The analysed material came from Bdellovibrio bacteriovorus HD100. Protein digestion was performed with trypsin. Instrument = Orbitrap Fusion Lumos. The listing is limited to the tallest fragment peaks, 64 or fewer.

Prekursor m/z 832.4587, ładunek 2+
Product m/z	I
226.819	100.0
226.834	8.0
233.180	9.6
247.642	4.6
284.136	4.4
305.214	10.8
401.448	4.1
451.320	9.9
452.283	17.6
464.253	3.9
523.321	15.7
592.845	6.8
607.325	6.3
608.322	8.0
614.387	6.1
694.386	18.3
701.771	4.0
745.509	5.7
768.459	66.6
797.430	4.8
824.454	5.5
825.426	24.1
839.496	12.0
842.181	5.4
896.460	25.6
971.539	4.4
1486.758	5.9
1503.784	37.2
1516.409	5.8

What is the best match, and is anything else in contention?
(tmtpro)-FAGNMAPGYK(tmtpro) - 0.99

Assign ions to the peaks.
305.214 (intact tag); 451.320 (y1); 452.283 (b1); 523.321 (b2); 614.387 (y2); 694.386 (b4); 768.459 (y4); 797.430 (a5); 825.426 (b5); 839.496 (y5); 896.460 (b6)